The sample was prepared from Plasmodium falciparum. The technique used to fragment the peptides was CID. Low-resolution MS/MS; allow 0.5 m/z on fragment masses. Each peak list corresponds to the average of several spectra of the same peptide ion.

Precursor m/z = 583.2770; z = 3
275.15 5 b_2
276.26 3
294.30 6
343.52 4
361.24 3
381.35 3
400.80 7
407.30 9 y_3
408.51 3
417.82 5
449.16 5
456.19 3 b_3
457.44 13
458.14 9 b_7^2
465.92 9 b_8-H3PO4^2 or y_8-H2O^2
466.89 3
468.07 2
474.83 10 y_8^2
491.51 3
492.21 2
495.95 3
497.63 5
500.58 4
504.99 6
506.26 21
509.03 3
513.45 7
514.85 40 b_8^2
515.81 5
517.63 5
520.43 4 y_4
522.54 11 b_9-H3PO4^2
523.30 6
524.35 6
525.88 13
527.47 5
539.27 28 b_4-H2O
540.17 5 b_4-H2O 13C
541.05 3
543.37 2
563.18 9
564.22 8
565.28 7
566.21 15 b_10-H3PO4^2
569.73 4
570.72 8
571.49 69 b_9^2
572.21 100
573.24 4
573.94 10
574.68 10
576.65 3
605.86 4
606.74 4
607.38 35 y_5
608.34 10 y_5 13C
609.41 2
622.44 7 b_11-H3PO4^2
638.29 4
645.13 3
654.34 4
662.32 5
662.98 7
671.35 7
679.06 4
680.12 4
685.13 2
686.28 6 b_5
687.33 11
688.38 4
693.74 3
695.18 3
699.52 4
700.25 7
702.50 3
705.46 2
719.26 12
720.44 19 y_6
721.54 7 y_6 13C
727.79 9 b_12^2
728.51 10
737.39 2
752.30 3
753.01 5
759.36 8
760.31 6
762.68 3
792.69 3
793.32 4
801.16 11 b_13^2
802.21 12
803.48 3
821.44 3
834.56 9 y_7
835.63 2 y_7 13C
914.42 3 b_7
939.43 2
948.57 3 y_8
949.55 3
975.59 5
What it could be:
* HHT(ph)TENNNLSIIFK (prob. 65%)
* HHTT(ph)ENNNLSIIFK (prob. 35%)
The doubt is over which residue is modified.